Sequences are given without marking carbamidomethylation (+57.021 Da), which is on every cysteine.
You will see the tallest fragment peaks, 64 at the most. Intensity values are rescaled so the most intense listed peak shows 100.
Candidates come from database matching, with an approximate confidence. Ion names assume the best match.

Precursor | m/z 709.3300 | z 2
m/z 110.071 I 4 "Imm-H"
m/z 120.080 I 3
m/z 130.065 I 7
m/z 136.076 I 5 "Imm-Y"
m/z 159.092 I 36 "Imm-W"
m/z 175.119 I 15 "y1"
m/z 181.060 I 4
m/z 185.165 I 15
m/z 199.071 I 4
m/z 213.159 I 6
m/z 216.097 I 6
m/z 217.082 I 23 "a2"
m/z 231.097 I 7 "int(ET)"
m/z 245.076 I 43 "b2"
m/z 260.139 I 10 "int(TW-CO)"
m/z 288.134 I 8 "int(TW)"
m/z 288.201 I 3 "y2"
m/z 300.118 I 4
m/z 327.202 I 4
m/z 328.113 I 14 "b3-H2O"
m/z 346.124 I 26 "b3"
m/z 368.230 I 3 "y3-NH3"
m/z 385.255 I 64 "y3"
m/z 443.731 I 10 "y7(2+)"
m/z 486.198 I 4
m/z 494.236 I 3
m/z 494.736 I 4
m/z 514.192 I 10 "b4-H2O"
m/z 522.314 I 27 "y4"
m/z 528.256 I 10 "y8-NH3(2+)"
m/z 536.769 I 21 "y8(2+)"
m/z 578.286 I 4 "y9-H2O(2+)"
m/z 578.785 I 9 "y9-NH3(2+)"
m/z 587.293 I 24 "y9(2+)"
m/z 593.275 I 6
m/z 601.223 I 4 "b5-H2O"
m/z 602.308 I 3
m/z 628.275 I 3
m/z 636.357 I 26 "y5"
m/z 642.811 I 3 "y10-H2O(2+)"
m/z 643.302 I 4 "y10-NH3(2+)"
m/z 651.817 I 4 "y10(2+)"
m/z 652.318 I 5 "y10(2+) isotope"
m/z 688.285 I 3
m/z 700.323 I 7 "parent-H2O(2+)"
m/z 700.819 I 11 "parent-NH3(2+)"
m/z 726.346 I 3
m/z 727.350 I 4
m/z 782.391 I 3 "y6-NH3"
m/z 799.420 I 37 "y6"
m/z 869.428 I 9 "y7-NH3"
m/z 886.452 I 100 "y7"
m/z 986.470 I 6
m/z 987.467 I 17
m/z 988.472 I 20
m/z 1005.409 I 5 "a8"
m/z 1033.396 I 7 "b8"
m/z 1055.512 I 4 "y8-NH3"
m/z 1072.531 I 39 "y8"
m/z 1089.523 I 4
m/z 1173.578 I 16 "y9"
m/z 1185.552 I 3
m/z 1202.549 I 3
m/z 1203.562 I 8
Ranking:
1) DETWSYNHPIR 0.99
Mods: none
Monoisotopic mass: 1416.6422 Da
Precursor error: +2.3 ppm
Matched intensity: 82%
Cleavages seen: 10 of 10
Source protein: NAD kinase (NADK, O95544)
Protein positions: 29-39
Precursor neutral mass: 1416.645 Da
Order not fixed by the main ion series: none

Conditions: Sample from Homo sapiens. Frag. method: HCD.